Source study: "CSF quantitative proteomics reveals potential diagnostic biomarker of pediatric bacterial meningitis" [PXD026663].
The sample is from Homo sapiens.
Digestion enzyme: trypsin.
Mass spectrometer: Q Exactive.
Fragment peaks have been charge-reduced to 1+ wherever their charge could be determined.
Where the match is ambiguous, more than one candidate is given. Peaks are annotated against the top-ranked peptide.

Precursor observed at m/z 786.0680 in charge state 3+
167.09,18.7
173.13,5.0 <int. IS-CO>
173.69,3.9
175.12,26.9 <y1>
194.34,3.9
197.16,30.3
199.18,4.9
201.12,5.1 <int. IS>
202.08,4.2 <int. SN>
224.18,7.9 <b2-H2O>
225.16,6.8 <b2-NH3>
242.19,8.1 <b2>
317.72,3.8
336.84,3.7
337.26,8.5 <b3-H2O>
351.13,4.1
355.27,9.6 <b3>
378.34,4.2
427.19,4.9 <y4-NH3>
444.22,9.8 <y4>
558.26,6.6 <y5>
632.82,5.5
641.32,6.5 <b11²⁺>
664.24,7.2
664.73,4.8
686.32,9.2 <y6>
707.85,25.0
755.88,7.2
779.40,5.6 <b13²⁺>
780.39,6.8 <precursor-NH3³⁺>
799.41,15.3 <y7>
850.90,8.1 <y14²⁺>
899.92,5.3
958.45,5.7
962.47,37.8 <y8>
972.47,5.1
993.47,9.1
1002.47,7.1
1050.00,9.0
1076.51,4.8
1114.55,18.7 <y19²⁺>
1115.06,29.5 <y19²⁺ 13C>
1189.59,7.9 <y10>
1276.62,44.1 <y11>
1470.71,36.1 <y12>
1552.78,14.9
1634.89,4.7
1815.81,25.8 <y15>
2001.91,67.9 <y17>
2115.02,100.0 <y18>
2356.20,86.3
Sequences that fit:
1) KLISVDTEH[Carbamidomethyl]SNIYLQNGPDR	0.75
2) KLISVDTE[Carbamidomethyl]HSNIYLQNGPDR	0.15
From protein: Ceruloplasmin (CP, P00450); Position in protein: 43-62; Precursor neutral mass: 2355.182 Da